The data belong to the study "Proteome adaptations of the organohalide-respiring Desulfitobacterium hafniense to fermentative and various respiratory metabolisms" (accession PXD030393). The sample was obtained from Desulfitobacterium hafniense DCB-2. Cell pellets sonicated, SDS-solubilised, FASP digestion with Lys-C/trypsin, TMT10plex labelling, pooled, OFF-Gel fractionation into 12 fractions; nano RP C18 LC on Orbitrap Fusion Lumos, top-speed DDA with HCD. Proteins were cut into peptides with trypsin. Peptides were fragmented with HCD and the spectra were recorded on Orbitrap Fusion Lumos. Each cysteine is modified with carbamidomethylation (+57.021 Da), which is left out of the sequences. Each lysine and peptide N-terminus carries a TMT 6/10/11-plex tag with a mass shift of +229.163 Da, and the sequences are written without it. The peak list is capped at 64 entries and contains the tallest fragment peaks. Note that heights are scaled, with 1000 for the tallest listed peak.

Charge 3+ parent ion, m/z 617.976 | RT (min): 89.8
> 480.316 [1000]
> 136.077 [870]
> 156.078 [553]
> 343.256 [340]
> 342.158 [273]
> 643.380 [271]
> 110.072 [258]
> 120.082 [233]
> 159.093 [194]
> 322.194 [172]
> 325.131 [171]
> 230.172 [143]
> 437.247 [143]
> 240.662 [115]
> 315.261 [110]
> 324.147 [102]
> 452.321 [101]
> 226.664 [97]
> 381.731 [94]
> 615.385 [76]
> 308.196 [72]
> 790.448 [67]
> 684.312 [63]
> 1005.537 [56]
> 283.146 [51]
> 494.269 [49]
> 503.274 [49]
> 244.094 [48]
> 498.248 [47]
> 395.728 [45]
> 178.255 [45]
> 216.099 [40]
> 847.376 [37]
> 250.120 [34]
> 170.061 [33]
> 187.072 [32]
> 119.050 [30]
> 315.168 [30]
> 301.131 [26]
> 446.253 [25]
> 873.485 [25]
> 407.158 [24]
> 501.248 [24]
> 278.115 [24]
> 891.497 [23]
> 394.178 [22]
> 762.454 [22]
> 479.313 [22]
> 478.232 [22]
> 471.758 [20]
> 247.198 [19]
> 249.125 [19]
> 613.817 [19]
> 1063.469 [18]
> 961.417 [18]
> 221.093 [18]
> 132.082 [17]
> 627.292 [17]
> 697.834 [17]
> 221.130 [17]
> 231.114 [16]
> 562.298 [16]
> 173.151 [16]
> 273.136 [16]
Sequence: IHYFTNYGEGVWH
Confidence: 99%
PTMs: only the fixed ones; Elemental formula: C86[13C]4H119N20[15N]O22; Share of listed intensity explained: 87%; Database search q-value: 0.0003; Taxon: Desulfitobacterium hafniense; Precursor neutral mass: 1850.906 Da; Specificity: one end was not made by the enzyme; Residues the ladder does not order: G10-V11
Peak identities: 156.078 [y_1]; 342.158 [y_2]; 498.248 [y_4]; 627.292 [y_5]; 684.312 [y_6]; 847.376 [y_7]; 961.417 [y_8]; 343.256 [b_1]; 480.316 [b_2]; 240.662 [b_2++]; 643.380 [b_3]; 322.194 [b_3++]; 790.448 [b_4]; 395.728 [b_4++]; 891.497 [b_5]; 446.253 [b_5++]; 1005.537 [b_6]; 503.274 [b_6++]; 324.147 [y_2-H2O]; 873.485 [b_5-H2O]; 437.247 [b_5-H2O++]; 494.269 [b_6-H2O++]; 697.834 [b_10-NH3++]; 315.261 [a_1]; 452.321 [a_2]; 615.385 [a_3]; 762.454 [a_4]; 187.072 [GE internal]; 216.099 [TN internal]; 221.093 [YG internal]; 221.130 [FT-CO internal]; 231.114 [FT-H2O internal]; 244.094 [GEG internal]; 249.125 [FT internal]; 250.120 [NY-CO internal]; 273.136 [HY-CO internal]; 278.115 [NY internal]; 301.131 [HY internal]; 407.158 [YGEG internal]; 110.072 [H immonium]; 120.082 [F immonium]; 136.077 [Y immonium]; 159.093 [W immonium]; 230.172 [whole tag]